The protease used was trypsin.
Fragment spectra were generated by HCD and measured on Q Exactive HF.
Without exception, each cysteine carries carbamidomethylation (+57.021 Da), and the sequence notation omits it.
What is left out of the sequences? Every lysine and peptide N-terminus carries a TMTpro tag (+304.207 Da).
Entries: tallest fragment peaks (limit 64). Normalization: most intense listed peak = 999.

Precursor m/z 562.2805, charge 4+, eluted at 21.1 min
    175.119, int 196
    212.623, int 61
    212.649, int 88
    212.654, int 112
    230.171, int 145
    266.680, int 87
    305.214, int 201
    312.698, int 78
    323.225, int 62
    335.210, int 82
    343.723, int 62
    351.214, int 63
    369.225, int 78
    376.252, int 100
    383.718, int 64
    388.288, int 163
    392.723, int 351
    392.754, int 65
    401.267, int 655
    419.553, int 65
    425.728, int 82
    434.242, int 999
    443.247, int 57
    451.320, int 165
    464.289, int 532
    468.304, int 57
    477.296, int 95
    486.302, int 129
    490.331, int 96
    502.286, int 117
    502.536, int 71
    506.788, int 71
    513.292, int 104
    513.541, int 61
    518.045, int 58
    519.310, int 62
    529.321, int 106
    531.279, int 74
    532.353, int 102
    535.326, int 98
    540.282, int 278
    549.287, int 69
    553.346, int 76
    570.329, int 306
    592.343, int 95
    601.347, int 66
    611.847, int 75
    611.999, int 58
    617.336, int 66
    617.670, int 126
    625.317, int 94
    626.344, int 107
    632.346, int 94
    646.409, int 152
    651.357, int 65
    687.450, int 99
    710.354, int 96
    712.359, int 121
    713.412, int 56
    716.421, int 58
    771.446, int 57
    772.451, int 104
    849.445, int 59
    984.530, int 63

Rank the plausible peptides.
ARHDT(ph)PDTS(ph)PPRK (good, 85%) / ARHDT(ph)PDT(ph)SPPRK (speculative, 10%)
Too few site-determining ions to place the modification firmly.

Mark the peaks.
266.680 b2^2+ | 305.214 intact tag | 335.210 b3^2+ | 351.214 internal-PPR | 376.252 b1 | 383.718 b4-H2O^2+ | 392.723 b4^2+ | 392.754 y4-NH3^2+ | 401.267 y4^2+ | 434.242 b5-H3PO4^2+ | 451.320 y1 | 486.302 y6-H3PO4^2+ | 532.353 b2 | 540.282 b7-H3PO4^2+ | 592.343 y8-H3PO4^2+ | 687.450 y3-NH3

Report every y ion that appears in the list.
y1 and y4.